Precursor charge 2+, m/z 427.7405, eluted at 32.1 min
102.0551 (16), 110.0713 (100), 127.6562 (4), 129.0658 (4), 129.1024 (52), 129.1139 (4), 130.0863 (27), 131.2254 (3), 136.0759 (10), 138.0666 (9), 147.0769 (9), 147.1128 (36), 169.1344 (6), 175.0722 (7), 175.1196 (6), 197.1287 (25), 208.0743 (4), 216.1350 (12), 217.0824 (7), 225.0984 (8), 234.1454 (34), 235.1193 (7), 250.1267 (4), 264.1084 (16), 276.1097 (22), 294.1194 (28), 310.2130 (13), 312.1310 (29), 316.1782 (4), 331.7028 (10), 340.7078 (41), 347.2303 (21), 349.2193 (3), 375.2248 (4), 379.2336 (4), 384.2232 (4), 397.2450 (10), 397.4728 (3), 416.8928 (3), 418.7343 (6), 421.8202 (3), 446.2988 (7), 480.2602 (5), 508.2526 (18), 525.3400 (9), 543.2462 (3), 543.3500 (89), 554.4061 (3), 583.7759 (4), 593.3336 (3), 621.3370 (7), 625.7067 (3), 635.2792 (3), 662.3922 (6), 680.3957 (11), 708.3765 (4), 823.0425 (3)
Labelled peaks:
m/z 147.1128: y1 +K
m/z 234.1454: y2 +S
m/z 347.2303: y3 +L
m/z 446.2988: y4 +V
m/z 543.3500: y5 +P
m/z 340.7078: y6++ +H
m/z 384.2232: y7++ +S
m/z 175.0722: b2 +SS
m/z 312.1310: b3 +H
m/z 508.2526: b5 +PV
m/z 621.3370: b6 +L
m/z 708.3765: b7 +S
m/z 129.1024: y1-H2O
m/z 130.0863: y1-NH3
m/z 216.1350: y2-H2O
m/z 525.3400: y5-H2O
m/z 662.3922: y6-H2O
m/z 331.7028: y6-H2O++
m/z 375.2248: y7-H2O++
m/z 294.1194: b3-H2O
m/z 147.0769: a2
m/z 480.2602: a5
m/z 418.7343: precursor-H2O++
m/z 169.1344: internal-PV-CO
m/z 197.1287: internal-PV
m/z 225.0984: internal-SH
m/z 235.1193: internal-HP
m/z 310.2130: internal-PVL
m/z 397.2450: internal-PVLS
m/z 110.0713: immonium H
Leading candidate: SSHPVLSK (prob. 0.99)
PTMs: none; Calculated monoisotopic mass: 853.4658 Da; Error: +0.8 ppm; Matched intensity: 80%; From protein: Sorting nexin-5 (Snx5, Q9D8U8); Species: Mus musculus; Order taken from the database: none

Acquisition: Taxonomy: Mus musculus. The digesting enzyme was trypsin. Which instrument and fragmentation? Orbitrap Exploris 480 and HCD.